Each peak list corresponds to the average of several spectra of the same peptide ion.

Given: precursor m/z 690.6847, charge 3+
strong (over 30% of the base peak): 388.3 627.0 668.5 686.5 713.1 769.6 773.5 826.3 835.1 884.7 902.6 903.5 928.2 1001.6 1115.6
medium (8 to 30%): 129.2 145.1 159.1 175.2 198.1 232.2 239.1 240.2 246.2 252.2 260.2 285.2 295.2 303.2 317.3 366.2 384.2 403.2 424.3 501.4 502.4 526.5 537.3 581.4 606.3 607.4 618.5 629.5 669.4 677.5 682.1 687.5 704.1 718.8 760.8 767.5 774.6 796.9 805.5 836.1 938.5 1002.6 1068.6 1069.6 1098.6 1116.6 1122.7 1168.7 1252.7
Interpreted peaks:
- 175.2: y1 +R
- 246.2: y2 +A
- 317.3: y3 +A
- 388.3: y4 +A
- 501.4: y5 +L
- 629.5: y6 +Q
- 686.5: y7 +G
- 773.5: y8 +S
- 902.6: y9 +E
- 1001.6: y10 +V
- 1115.6: y11 +N
- 1252.7: y12 +H
- 627.0: y12^2
- 677.5: y13^2 +T
- 713.1: y14^2 +A
- 769.6: y15^2 +L
- 835.1: y16^2 +M
- 884.7: y17^2 +V
- 928.2: y18^2 +S
- 145.1: b2 +GS
- 303.2: b4 +AS
- 1069.6: b11
- 1168.7: b12 +V
- 668.5: y7-H2O
- 1098.6: y11-NH3
- 198.1: b3-H2O
- 285.2: b4-H2O
- 384.2: b5-H2O
- 526.5: b11-H2O^2
- 502.4: y5 iso1
- 687.5: y7 iso1
- 774.6: y8 iso1
- 903.5: y9 iso1
- 1002.6: y10 iso1
- 1116.6: y11 iso1
Assignment: GSASVMLATHNVESGQLAAAR
ID confidence: very high
Runners-up: n/a
Modifications: none
Chemical formula: C85H144N28O30S
Theoretical neutral mass: 2069.0324 Da

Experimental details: The sample was taken from Zea mays. Precursor fragmentation: HCD. Expect fragment mass errors of up to 0.5 m/z.